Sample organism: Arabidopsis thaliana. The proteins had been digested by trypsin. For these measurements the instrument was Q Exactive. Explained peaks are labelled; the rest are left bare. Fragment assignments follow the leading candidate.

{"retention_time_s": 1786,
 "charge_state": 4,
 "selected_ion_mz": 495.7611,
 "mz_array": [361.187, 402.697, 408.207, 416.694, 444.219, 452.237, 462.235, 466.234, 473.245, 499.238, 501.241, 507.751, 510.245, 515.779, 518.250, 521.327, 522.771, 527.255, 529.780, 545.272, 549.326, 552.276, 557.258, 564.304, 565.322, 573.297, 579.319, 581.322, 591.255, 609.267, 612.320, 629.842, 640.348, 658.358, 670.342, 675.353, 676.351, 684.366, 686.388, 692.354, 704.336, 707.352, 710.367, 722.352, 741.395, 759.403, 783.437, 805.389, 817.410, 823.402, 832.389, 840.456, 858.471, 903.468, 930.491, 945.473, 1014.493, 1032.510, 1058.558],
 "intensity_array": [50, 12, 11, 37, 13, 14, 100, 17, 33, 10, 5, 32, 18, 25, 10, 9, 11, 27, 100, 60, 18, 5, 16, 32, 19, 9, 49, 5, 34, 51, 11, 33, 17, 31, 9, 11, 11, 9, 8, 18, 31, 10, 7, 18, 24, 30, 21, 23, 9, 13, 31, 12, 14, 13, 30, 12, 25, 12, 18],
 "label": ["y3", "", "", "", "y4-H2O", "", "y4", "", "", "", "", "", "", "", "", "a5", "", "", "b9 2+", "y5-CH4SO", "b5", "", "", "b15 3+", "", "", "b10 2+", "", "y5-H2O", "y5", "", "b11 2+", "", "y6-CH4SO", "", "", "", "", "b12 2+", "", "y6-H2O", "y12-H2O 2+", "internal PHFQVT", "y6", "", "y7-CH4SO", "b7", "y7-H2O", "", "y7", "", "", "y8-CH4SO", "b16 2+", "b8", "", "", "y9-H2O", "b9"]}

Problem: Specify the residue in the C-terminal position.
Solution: R = arginine.

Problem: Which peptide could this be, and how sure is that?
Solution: LLANHPHFQVTLM[+15.9949]TADR
Estimated confidence: 0.99

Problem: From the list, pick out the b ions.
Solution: b5, b7, b8, b9, b10, b11, b12, b15 and b16.

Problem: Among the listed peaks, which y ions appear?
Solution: y3, y4, y5, y6 and y7.

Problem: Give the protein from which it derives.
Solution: Probable N-acetyl-gamma-glutamyl-phosphate reductase, chloroplastic (At2g19940, Q93Z70), residues 77 to 93; it is shared, with other genes numbering 2.

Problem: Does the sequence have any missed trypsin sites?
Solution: It has none.